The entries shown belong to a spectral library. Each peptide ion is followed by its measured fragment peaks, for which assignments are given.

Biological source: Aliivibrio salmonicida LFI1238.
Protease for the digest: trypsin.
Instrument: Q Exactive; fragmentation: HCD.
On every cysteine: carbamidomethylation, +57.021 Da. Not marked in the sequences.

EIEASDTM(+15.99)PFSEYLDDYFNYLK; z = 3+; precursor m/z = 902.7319
186.124   13 / 187.144   22
197.129   79 / 199.072   20 int DT-H2O
201.087   33 int EA / 201.123   24 int LD-CO
211.144   23 / 215.139   99 a2
217.082   25 int DT / 217.134   89 int PF-CO
225.123   50 b2-H2O / 229.118   17 int LD
233.128   15 / 242.150   15
243.134   40 b2 / 245.128   25 int PF
249.160   24 / 260.197   30 y2
262.118   23 int FN / 272.172   17
284.124   14 / 286.103   18 int SDT-H2O
304.114   15 int SDT / 314.150   20 int PFS-H2O
326.171   15 / 329.193   15
330.166   14 / 332.162   21 int PFS
354.166   62 b3-H2O / 373.219   15
391.198   13 int NYL / 394.125   17 int DDY
408.192   18 / 423.261   30 y3
425.178   19 / 425.203   18 b4-H2O
433.139   14 / 443.192   20
458.272   13 / 461.202   22 int PFSE
529.310   15 / 537.303   32 y4
557.340   29 / 624.267   16 int PFSEY
628.379   24 / 684.373   33 y5
704.375   23 / 710.300   13
729.425   14 / 746.320   16 b7
847.435   39 y6 / 857.412   25
892.489   27 / 893.356   35 b8
962.461   24 y7 / 1027.463   16
1028.464   17 / 1043.561   14
1044.562   18 / 1077.491   100 y8
1190.577   49 y9 / 1353.642   24 y10
1569.709   25 y12 / 1813.832   14 y14
Confidence in the match: near certain, 99%

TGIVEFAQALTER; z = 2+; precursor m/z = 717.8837
101.071   8 immonium Q / 102.055   5 immonium E
103.944   3 / 110.072   5
120.081   25 immonium F / 129.102   9
131.082   6 a2 / 136.076   11
143.118   9 int GI-CO / 147.113   4
158.093   4 y1-NH3 / 159.076   26 b2
159.092   5 / 171.113   9 int GI
173.129   30 / 175.119   31 y1
183.149   5 / 185.128   5 int AL
185.165   15 int IV-CO / 200.103   5 int AQ
201.123   29 int VE-CO / 211.144   4
213.160   10 int IV / 219.113   3 int FA
227.139   15 / 229.118   28 int VE
240.134   4 / 244.166   13 a3
249.123   5 / 254.150   7 b3-H2O
270.181   5 int GIV / 272.160   100 b3
282.108   4 / 284.197   4
294.148   4 / 300.119   8
304.161   7 y2 / 343.234   9 a4
347.172   4 int FAQ / 353.218   5 b4-H2O
355.197   5 / 371.229   14 b4
373.208   4 / 376.187   5 int VEF
383.193   4 / 387.187   4
388.184   3 y3-NH3 / 401.203   6
405.209   22 y3 / 472.276   5 a5
482.261   5 b5-H2O / 500.272   6 b5
518.294   17 y4 / 589.331   28 y5
656.361   7 / 700.363   7 b7-H2O
720.359   10 / 788.426   56 y7
918.475   3 y8-NH3 / 935.495   73 y8
1046.525   4 y9-H2O / 1047.527   5 y9-H2O M+1
1064.537   64 y9 / 1163.607   33 y10
Confidence in the match: near certain, 99%

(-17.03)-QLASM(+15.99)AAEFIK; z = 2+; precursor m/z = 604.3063
84.045   12 a1 / 84.081   23 immonium K-NH3
86.097   100 immonium L/I / 101.071   13 immonium Q
102.055   8 immonium E / 104.053   5 immonium M
110.072   9 / 120.081   52 immonium F
129.066   6 / 129.102   31 y1-H2O
130.086   25 y1-NH3 / 131.082   11 int AS-CO
136.076   13 / 141.066   7 int AS-H2O
143.081   6 int AA / 143.118   8
147.113   42 y1 / 153.066   13
154.050   9 / 155.118   16
157.133   4 / 159.076   9 int AS
169.133   5 / 171.076   5
171.113   4 / 173.128   8
175.119   10 / 183.113   4
185.165   5 / 197.128   18 a2
201.087   5 int AE / 201.123   9
203.121   13 / 215.139   4
217.064   9 int SM(+15.99)-H2O / 225.123   6 b2
229.118   5 / 231.115   4
233.165   8 / 235.074   6 int SM(+15.99)
260.197   14 y2 / 261.157   4
268.165   9 a3 / 272.124   7 int AAE
277.118   4 int EF / 296.160   8 b3
306.111   4 int ASM(+15.99) / 346.143   8
348.155   6 int AEF / 365.181   13 b4-H2O
381.213   4 / 383.191   5 b4
407.265   10 y3 / 419.192   6 int AAEF
424.729   6 / 448.219   4 y8-NH3²⁺
512.217   8 b5-H2O / 530.228   4 b5
536.308   7 y4 / 601.263   4 b6
607.346   14 y5 / 678.383   29 y6
749.430   7 / 977.540   5
Confidence in the match: near certain, 99%

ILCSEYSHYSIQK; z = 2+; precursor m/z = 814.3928
129.102   24 y1-H2O / 130.086   17 y1-NH3
131.118   9 / 133.043   51 immonium C(cam)
136.076   4 immonium Y / 147.113   25 y1
157.061   5 / 180.102   8
199.181   100 a2 / 220.075   7 int CS-CO
225.098   7 int SH / 227.175   41 b2
230.059   6 int CS-H2O / 230.114   5
239.150   7 / 240.134   8
242.150   4 int IQ / 248.070   11 int CS
257.161   20 y2-H2O / 258.145   32 y2-NH3
260.197   8 / 274.122   11 int LC
275.171   18 y2 / 301.130   4 int HY
331.234   6 / 359.102   15 int CSE-H2O
370.151   5 int YSH-H2O / 377.112   14 int CSE
387.205   17 b3 / 388.162   9 int YSH
388.255   7 y3 / 475.288   22 y4
560.340   6 / 570.268   5
620.344   4 y5-H2O / 638.350   21 y5
675.371   6 / 692.798   6 y11-NH3²⁺
701.308   25 y11²⁺ / 757.844   7 y12²⁺
758.350   8 y12²⁺ M+1 / 764.265   5
767.297   6 / 775.409   15 y6
781.936   7 / 782.437   10
862.441   21 y7 / 888.516   5
927.331   6 / 990.433   6 b8
1014.362   4 / 1025.505   21 y8
1101.627   6 / 1109.433   7
1127.443   6 / 1153.499   4 b9
1154.553   10 y9 / 1222.519   5 b10-H2O
1240.535   5 b10 / 1241.581   25 y10
1255.509   5 / 1256.494   4
1385.607   4 / 1401.609   19 y11
Confidence in the match: near certain, 99%

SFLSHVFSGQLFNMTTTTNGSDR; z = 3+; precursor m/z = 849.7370
175.119   42 y1 / 185.092   13
186.087   10 int GQ / 187.144   9
197.129   9 / 199.108   9
199.181   11 / 201.124   10 int LS
207.113   33 a2 / 225.098   9 int SH
227.103   19 / 227.176   10
233.165   13 int FL-CO / 235.108   20 b2
237.135   8 int HV / 246.091   9 int NM
261.160   10 int FL / 262.118   26 int FN
273.120   15 y2-NH3 / 324.167   8 int SHV
342.130   46 / 406.110   8
413.168   15 / 434.200   22 y4
455.213   8 / 490.254   11
544.288   10 a5 / 545.769   12 b10²⁺
548.243   29 y5 / 554.273   11 b5-H2O
572.283   17 b5 / 602.311   11 b11²⁺
622.340   11 / 643.355   11 a6
649.290   42 y6 / 671.351   46 b6
750.337   55 y7 / 753.384   9
798.391   9 b14²⁺ / 809.315   11
812.454   9 / 818.420   29 b7
851.385   80 y8 / 854.431   12
856.432   9 / 868.432   10
905.456   11 b8 / 916.407   8
935.410   8 y9-NH3 / 952.433   100 y9
962.480   9 b9 / 969.453   24
979.501   15 / 993.437   16
1082.539   13 / 1083.464   31 y10
1090.533   65 b10 / 1179.507   8 y11-H2O
1180.500   12 y11-NH3 / 1197.517   48 y11
1203.617   38 b11 / 1327.555   8 y12-NH3
1344.585   16 y12 / 1350.687   11 b12
Confidence in the match: near certain, 99%